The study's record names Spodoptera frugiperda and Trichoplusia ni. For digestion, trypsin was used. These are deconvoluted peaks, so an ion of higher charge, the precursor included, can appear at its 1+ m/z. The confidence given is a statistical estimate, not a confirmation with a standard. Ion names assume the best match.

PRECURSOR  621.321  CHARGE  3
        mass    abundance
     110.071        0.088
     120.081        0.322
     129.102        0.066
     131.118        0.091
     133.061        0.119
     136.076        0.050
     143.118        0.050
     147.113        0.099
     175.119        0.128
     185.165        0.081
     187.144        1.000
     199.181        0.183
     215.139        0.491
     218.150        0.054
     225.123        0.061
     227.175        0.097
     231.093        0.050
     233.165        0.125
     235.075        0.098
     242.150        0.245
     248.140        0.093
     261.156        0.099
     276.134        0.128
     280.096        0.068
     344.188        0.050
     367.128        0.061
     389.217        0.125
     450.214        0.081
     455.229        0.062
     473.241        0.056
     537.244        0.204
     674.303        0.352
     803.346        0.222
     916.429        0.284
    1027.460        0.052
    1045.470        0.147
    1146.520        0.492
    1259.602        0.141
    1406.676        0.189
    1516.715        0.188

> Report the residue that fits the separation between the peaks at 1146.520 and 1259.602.
Spacing 113.082 -> leucine or isoleucine (L/I), residue mass 113.084.

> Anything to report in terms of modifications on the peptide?
Modifications to report: none.

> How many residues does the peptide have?
16 amino acid residues.

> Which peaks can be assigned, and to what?
- y1 +R, 175.119
- y4 +GMS, 450.214
- y5 +S, 537.244
- y6 +H, 674.303
- y7 +E, 803.346
- y8 +L, 916.429
- y9 +E, 1045.470
- y10 +T, 1146.520
- y11 +L, 1259.602
- y12 +F, 1406.676
- b2 +TL, 215.139
- y9-18, 1027.460
- y13-18, 1516.715
- a2, 187.144
- int LI-28, 199.181
- int LI, 227.175
- int IQ, 242.150
- int QF-28, 248.140
- int QF, 276.134
- int IQF, 389.217
- H immonium, 110.071
- F immonium, 120.081

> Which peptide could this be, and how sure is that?
TLIQFLTELEHSGMSR
Reliability: firm, 99%

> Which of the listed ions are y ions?
y1, y4, y5, y6, y7, y8, y9, y10, y11 and y12.

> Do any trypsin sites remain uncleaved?
None.

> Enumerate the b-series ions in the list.
b2.

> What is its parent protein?
Serine/threonine-protein kinase TOR (SFRICE_000979, A0A2H1WT31, Spodoptera frugiperda), residues 691 to 706; it is shared, with other genes numbering 2.